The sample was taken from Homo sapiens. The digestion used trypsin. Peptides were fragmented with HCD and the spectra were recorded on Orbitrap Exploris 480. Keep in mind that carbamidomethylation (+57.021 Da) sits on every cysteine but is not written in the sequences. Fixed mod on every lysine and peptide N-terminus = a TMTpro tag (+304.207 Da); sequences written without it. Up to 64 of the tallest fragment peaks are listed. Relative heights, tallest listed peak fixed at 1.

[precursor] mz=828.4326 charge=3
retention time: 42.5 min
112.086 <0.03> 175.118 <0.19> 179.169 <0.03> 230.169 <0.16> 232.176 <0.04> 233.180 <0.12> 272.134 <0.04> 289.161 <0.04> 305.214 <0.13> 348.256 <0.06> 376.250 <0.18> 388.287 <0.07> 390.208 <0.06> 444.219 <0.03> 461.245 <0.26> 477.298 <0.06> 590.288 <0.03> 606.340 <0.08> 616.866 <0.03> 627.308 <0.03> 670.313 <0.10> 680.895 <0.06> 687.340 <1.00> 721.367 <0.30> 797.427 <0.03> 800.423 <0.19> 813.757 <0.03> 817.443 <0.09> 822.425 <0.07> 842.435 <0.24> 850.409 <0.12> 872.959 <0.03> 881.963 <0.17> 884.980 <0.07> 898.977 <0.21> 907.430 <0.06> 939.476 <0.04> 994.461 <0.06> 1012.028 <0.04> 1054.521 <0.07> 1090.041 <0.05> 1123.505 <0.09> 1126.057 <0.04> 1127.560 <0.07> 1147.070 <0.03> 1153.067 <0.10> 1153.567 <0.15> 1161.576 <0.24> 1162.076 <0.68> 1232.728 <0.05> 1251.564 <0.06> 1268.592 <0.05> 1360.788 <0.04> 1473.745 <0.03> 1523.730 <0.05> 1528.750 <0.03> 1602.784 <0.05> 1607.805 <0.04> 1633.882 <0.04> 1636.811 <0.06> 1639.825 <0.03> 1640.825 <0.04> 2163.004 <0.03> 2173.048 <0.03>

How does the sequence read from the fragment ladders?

The precursor's neutral mass is 2482.276 Da, given m/z 828.4326 and charge 3+.

The y series goes from the C-terminus, and its starting value is water plus a proton (19.018):
y1 175.118: +156.100 = R
y2 289.161: +114.043 = N
y3 390.208: +101.047 = T
y4 461.245: +71.037 = A
y5 590.288: +129.043 = E
y6 687.340: +97.052 = P
y7 800.423: +113.083 = L/I
y8 1232.728: +432.305 = K(+304.21)
y9 1360.788: +128.060 = Q
y? 1633.882: +273.094 = a gap consistent with S + W
Step from the final y ion to the whole peptide (MH+): 849.40 = residues left unassigned

b ions: N-terminus first, starting mass one proton (1.007):
b1 376.250: +375.243 = A with the terminal +304.21
b2 477.298: +101.048 = T
b3 606.340: +129.042 = E
b4 721.367: +115.027 = D
b5 850.409: +129.042 = E
b6 907.430: +57.021 = G
b7 994.461: +87.031 = S
b8 1123.505: +129.044 = E
b9 1251.564: +128.059 = Q

This spectrum was matched to ATEDEGSEQKIPEATNR, which has a computed mass of 2482.280 Da. The masses do not tell L from I, so that choice is not read from the ladders.

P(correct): 99%
Peak annotations:
* 112.086 = immonium R-NH3
* 175.118 = y(1)
* 272.134 = y(2)-NH3
* 289.161 = y(2)
* 305.214 = cleaved tag
* 348.256 = a(1)
* 376.250 = b(1)
* 390.208 = y(3)
* 444.219 = y(4)-NH3
* 461.245 = y(4)
* 477.298 = b(2)
* 590.288 = y(5)
* 606.340 = b(3)
* 616.866 = y(8)²⁺
* 670.313 = y(6)-NH3
* 680.895 = y(9)²⁺
* 687.340 = y(6)
* 721.367 = b(4)
* 800.423 = y(7)
* 817.443 = y(12)²⁺
* 822.425 = precursor-H2O³⁺
* 842.435 = b(10)²⁺
* 850.409 = b(5)
* 872.959 = y(13)-H2O²⁺
* 881.963 = y(13)²⁺
* 898.977 = b(11)²⁺
* 907.430 = b(6)
* 939.476 = y(14)²⁺
* 994.461 = b(7)
* 1012.028 = b(13)²⁺
* 1054.521 = y(16)²⁺
* 1123.505 = b(8)
* 1232.728 = y(8)
* 1251.564 = b(9)
* 1360.788 = y(9)
* 1633.882 = y(12)